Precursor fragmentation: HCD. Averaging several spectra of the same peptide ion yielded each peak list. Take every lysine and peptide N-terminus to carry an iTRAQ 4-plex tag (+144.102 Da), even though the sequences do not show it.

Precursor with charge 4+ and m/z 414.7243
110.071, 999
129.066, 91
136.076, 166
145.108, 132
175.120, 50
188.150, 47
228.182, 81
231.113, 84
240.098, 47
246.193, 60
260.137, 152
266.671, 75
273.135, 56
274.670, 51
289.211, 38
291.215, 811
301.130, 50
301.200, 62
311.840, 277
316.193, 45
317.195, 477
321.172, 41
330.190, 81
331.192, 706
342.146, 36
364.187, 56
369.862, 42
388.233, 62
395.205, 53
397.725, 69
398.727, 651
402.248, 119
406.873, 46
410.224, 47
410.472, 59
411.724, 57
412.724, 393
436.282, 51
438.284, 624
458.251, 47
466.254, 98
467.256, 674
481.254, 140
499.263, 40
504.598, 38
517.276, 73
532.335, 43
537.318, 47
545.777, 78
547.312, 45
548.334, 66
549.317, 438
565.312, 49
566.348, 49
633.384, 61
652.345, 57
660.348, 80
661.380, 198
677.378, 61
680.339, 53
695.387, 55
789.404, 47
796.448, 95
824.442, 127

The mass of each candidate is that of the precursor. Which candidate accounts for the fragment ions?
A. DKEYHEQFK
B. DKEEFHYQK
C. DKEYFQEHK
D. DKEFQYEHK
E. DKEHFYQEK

Best fit: A
Looking at matched b and y ions, we get 17 for A, 7 for B, 9 for C, 7 for D and 9 for E.

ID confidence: 99%
Peaks accounted for: y1 +K 291.215, y2 +F 438.284, y3 +Q 566.348, y4 +E 695.387, y8 3+ 466.254, b1 +D 260.137, b2 +K 532.335, b2 2+ 266.671, b3 +E 661.380, b3 2+ 331.192, b4 +Y 824.442, b4 2+ 412.724, b5 2+ +H 481.254, b5 3+ 321.172, b6 2+ +E 545.777, b6 3+ 364.187, b7 3+ +Q 406.873, y3-H2O 548.334, y3-NH3 549.317, y4-H2O 677.378, a3 633.384, a4 796.448, precursor-H2O 4+ 410.224, precursor-NH3 4+ 410.472, int YH-CO 273.135, int YH 301.130, int KE 402.248, int KEY 565.312, Imm-H 110.071, Imm-Y 136.076, whole tag 145.108